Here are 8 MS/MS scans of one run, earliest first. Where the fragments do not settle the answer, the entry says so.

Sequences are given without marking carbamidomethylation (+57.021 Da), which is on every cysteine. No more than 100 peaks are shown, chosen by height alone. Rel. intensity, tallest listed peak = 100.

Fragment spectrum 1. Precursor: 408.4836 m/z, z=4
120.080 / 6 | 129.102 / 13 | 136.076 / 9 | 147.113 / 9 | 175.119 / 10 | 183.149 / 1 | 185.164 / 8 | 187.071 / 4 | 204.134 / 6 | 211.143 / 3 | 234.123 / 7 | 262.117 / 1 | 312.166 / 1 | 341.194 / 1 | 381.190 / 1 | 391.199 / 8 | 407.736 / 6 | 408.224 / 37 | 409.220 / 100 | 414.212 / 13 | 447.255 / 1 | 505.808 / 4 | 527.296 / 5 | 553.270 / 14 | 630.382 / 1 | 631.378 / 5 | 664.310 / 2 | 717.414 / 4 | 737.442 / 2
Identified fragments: y1-H2O at 129.102 | imm Y at 136.076 | y1 at 147.113 | int(IP-CO) at 183.149 | int(IP) at 211.143 | y3 at 341.194 | b3 at 414.212 | y8²⁺ at 447.255 | b4 at 527.296 | y5 at 553.270 | y6-NH3 at 664.310 | b6 at 737.442
Peptide call: YLHIPLIVQPDGHK picked at isotope +1
Match confidence: 90%

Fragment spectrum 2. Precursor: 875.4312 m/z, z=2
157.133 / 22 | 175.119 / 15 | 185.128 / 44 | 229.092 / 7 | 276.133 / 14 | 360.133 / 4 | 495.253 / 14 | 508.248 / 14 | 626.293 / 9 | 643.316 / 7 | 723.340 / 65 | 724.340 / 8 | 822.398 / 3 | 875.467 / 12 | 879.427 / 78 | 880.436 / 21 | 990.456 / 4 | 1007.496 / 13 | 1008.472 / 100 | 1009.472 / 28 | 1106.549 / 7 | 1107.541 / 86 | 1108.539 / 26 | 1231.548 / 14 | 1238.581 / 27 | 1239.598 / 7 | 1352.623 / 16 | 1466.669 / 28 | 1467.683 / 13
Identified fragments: a2 at 157.133 | y1 at 175.119 | b2 at 185.128 | int(NN) at 229.092 | int(NNM) at 360.133 | b5-NH3 at 495.253 | y4 at 508.248 | b6-NH3 at 626.293 | b6 at 643.316 | y6 at 723.340 | y6+i at 724.340 | y8 at 879.427 | y8+i at 880.436 | y9-H2O at 990.456 | y9 at 1008.472 | y9+i at 1009.472 | y10 at 1107.541 | y10+i at 1108.539 | y11 at 1238.581 | y12 at 1352.623 | y13 at 1466.669 | y13+i at 1467.683
Peptide call: ALVNNMVQ[Deamidated]GVSQGFER
Match confidence: 99%

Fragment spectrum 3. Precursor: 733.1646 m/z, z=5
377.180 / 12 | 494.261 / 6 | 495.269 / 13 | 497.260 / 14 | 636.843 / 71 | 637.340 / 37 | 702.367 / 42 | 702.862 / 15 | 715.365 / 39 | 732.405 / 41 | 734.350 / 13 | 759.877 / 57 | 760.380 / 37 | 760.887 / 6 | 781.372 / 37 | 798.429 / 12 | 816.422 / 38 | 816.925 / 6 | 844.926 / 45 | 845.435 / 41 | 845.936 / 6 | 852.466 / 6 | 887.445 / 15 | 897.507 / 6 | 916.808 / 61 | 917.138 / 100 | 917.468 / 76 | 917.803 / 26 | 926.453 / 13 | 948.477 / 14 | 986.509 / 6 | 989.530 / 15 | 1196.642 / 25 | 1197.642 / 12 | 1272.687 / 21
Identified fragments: b3 at 377.180 | y8²⁺ at 495.269 | y4 at 497.260 | y11²⁺ at 636.843 | y11²⁺+i at 637.340 | y12²⁺ at 702.367 | y13²⁺ at 759.877 | y13²⁺+i at 760.380 | y13²⁺+2i at 760.887 | y14²⁺ at 816.422 | y14²⁺+i at 816.925 | y15²⁺ at 844.926 | y7 at 852.466 | y24³⁺ at 916.808 | y24³⁺+i at 917.138 | y24³⁺+2i at 917.468 | y24³⁺+3i at 917.803 | y16²⁺ at 926.453 | y8 at 989.530 | y11 at 1272.687
Peptide call: NVYFCSAAPAVRYPNVYGIDMPSVHELIAHNR picked at isotope +1
Match confidence: 85%

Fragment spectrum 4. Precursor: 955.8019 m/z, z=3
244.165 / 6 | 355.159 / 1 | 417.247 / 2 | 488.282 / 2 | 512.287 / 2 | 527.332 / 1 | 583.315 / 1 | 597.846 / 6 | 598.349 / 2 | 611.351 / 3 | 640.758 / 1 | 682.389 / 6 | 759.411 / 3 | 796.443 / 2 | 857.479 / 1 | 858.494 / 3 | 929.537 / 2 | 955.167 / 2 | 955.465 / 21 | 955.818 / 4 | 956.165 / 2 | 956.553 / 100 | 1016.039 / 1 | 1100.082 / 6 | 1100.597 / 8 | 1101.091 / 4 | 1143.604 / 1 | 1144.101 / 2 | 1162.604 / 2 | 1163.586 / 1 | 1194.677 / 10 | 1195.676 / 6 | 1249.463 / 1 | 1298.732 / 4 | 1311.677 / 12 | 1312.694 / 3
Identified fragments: y2 at 244.165 | y10²⁺ at 597.846 | y10²⁺+i at 598.349 | y5-NH3 at 611.351 | b10²⁺ at 640.758 | y19²⁺ at 1162.604 | y10 at 1194.677 | y10+i at 1195.676
Peptide call: IECHYFMNNAFLEPDQLIRDLPK picked at isotope +2
Match confidence: 60%

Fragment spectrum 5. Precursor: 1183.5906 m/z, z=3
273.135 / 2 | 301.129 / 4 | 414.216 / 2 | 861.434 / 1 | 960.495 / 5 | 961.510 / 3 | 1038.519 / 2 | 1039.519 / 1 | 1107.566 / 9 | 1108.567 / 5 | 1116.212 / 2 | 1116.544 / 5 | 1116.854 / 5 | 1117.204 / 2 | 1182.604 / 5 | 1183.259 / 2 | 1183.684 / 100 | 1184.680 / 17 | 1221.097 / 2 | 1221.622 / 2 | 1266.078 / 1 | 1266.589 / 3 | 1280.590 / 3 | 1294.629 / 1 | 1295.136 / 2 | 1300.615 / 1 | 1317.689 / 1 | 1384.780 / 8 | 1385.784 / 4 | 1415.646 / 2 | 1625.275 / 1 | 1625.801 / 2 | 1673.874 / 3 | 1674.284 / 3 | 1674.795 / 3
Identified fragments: a2 at 273.135 | b2 at 301.129 | b3 at 414.216 | b7 at 861.434 | b8 at 960.495 | y9 at 1038.519 | y9+i at 1039.519 | b9 at 1107.566 | b9+i at 1108.567 | parent³⁺ at 1183.259 | y22²⁺ at 1221.097 | y23²⁺ at 1294.629 | y23²⁺+i at 1295.136 | y11 at 1300.615 | b11 at 1317.689 | y12 at 1415.646
Peptide call: HYLGLNYVFPIASDQSLTLDFN[Deamidated]GYKSDINNK picked at isotope +1
Match confidence: 85%

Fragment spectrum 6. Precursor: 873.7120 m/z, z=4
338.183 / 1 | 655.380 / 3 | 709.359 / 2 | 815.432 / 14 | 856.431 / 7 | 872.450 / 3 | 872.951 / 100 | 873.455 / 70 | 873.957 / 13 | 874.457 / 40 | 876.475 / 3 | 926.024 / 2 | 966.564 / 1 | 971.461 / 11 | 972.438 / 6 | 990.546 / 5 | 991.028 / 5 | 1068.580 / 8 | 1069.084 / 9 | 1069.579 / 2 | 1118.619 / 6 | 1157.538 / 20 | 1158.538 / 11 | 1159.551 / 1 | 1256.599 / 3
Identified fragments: y2 at 338.183 | b6 at 655.380 | y6 at 709.359 | y7 at 856.431 | b16²⁺ at 876.475 | b17²⁺ at 926.024 | b9 at 966.564 | y8 at 971.461 | b18²⁺ at 990.546 | b20²⁺ at 1068.580 | b20²⁺+i at 1069.084 | b20²⁺+2i at 1069.579 | y9 at 1157.538 | y9+i at 1158.538 | y9+2i at 1159.551 | y10 at 1256.599
Peptide call: RLSLANPTIQTLEKGEVEVGVVWDFNGLSYR picked at isotope +1
Match confidence: 65%
Competing matches: RLSLANPTIQTIEKGEVEVGVVWDFNGLSYR picked at isotope +1 [25%]

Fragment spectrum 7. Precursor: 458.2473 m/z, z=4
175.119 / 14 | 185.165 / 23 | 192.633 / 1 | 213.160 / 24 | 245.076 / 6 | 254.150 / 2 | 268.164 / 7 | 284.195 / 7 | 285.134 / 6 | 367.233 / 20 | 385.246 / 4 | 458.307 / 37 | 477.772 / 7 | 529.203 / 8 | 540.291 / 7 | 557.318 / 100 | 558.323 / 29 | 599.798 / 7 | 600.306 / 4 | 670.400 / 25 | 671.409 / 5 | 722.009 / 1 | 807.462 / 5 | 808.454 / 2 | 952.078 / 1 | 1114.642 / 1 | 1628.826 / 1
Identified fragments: y1 at 175.119 | a2 at 185.165 | b2 at 213.160 | int(DE) at 245.076 | b3 at 284.195 | int(FH) at 285.134 | b4-H2O at 367.233 | b4 at 385.246 | y7²⁺ at 477.772 | int(DEFH) at 529.203 | y4-NH3 at 540.291 | y4 at 557.318 | y4+i at 558.323 | y9²⁺ at 599.798 | y5 at 670.400 | y5+i at 671.409 | y6 at 807.462
Peptide call: LVATLMDEFHIPWVR picked at isotope +3
Match confidence: 99%

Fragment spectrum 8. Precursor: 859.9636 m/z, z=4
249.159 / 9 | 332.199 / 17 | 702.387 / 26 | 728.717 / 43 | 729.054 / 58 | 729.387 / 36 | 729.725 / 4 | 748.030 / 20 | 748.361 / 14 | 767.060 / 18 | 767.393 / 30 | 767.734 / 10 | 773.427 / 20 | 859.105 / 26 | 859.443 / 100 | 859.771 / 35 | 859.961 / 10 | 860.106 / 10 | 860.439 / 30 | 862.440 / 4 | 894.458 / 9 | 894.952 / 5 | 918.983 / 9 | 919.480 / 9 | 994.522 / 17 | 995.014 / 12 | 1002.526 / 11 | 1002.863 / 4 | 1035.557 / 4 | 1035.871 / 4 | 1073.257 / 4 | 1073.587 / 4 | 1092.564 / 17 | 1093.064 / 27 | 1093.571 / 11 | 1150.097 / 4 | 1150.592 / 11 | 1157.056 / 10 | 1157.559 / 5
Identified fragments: b3 at 332.199 | y7 at 702.387 | y8 at 773.427 | y17²⁺ at 862.440 | y18²⁺ at 918.983 | y18²⁺+i at 919.480
Peptide call: FALVDDVKVLEQQLLAAKDAHDELAGALAQSR picked at isotope +2
Match confidence: 60%

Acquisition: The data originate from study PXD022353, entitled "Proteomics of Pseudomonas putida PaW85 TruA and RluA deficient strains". Sample source (organism): Pseudomonas putida KT2440. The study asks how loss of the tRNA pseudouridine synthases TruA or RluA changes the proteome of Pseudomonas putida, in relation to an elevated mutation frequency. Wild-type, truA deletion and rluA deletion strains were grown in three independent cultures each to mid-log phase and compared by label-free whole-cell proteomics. Experimental condition: strain: PaW85 (KT2440 isogenic); material: whole cells; genotype: wild type; medium: M9 glucose + casamino acids; time: mid-log phase. The digest was prepared with trypsin. Data acquired on LTQ Orbitrap XL.